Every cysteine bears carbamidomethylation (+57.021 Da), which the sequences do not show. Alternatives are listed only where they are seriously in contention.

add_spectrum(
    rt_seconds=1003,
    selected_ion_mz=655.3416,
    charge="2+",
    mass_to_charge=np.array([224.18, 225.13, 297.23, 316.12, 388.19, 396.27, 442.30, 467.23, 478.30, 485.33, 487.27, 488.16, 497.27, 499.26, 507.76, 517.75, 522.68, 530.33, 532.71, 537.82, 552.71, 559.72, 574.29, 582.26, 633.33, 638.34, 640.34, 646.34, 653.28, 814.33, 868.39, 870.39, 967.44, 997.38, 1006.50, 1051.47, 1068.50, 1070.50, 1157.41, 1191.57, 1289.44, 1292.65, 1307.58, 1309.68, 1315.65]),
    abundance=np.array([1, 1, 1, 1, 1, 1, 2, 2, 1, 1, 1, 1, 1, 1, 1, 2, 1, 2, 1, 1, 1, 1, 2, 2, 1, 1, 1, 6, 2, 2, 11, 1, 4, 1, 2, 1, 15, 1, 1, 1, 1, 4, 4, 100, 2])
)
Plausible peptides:
- KITVSQADYER: confident
Elemental formula: C56H92N16O20
Calculated monoisotopic mass: 1308.6674 Da
Error: +1.0 ppm
Backbone bonds with an ion: 5 of 10
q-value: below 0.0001
Residues the ladder does not order: K1-I2, S5-Q6, A7-D8, Y9-R11
Marked peaks:
467.23 y3
653.28 y5
868.39 y7
967.44 y8
1068.50 y9
442.30 b4
1051.47 y9-NH3
224.18 b2-H2O
646.34 p-H2O 2+
1309.68 p

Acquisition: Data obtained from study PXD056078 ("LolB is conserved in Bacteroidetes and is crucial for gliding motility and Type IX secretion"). This one is from Flavobacterium johnsoniae. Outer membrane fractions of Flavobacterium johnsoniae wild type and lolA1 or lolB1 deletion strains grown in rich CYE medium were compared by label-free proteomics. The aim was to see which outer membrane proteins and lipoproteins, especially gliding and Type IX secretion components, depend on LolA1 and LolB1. Enzymatic digestion was performed using trypsin. Mass spectrometer used: timsTOF Pro.